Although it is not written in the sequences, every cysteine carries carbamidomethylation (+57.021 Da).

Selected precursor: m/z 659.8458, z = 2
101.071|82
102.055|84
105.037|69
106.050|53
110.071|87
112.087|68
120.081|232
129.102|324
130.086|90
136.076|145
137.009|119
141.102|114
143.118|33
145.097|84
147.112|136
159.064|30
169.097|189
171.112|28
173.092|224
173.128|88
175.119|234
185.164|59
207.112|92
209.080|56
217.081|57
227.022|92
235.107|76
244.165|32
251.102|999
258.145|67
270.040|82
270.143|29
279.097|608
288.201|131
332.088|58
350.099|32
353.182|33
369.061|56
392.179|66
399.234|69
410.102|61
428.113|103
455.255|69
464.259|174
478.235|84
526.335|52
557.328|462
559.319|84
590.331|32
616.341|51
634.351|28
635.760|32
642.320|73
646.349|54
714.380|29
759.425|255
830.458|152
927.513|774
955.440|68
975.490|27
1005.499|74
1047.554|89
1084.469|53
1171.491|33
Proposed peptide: DYLPATTPALEK (prob. 0.99)
PTMs: none
Mass error: -3.5 ppm
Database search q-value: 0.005
Observed mass: 1317.677 Da
Peptide ends: one end was not made by the enzyme
Matched peaks:
y1	147.112
y5	557.328
y7	759.425
y8	830.458
y9	927.513
y9++	464.259
b2	279.097
b3	392.179
y1-H2O	129.102
y1-NH3	130.086
y2-H2O	258.145
y9-H2O++	455.255
a2	251.102
int(PA-CO)	141.102
int(AT-CO)	145.097
int(PA)	169.097
int(AT)	173.092
int(PAT)	270.143
Imm-E	102.055
Imm-Y	136.076

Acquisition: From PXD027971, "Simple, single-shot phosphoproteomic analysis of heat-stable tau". The study covers Macaca mulatta and Rattus norvegicus. Experimental condition: material: dorsolateral prefrontal cortex; time: 25.3 years of age; age group: aged; extract: heat-stable fraction, total lysate (unenriched). The proteins underwent trypsin digestion. Measurements were performed with Q Exactive as the instrument.